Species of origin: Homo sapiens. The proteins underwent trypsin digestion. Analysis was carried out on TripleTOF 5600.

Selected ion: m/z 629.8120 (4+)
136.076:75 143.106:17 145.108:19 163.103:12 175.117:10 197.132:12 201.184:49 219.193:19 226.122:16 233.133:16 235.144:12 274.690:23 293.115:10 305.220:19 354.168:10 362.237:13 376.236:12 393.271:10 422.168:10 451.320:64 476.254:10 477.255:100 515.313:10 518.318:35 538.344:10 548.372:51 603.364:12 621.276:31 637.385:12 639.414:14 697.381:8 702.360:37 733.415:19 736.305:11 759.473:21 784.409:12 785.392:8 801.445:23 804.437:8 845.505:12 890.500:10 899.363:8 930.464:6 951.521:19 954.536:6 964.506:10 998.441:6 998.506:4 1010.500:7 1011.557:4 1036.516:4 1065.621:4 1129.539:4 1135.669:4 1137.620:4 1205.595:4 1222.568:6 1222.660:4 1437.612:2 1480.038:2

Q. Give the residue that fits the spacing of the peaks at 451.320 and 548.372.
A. The gap equals 97.052 and corresponds to proline (P), which has a residue mass of 97.053.

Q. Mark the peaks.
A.
| m/z | ion |
|---|---|
| 451.320 | y1+ +K[iTRAQ8plex] |
| 548.372 | y2+ +P |
| 274.690 | y2++ |
| 697.381 | y3+ +C[Methylthio] |
| 784.409 | y4+ +S |
| 362.237 | b1+ +[iTRAQ8plex]-G |
| 477.255 | b2+ +D |
| 702.360 | b4+ +PQ |
| 801.445 | b5+ +V |
| 964.506 | b6+ +Y |
| 1222.568 | b8+ +EE |
| 293.115 | YE internal |
| 136.076 | imm Y |

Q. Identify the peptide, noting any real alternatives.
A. [iTRAQ8plex]-GDPQVYEELFSYSC[Methylthio]PK[iTRAQ8plex]
P(correct): 0.99

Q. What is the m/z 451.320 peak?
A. m/z: 451.320 | Ion: y1+ | Description: the last residue (K), charge 1+

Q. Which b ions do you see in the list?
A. b1, b2, b4, b5, b6 and b8.

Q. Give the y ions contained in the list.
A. y1, y2, y3 and y4.

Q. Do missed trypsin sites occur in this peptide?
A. Count: 0.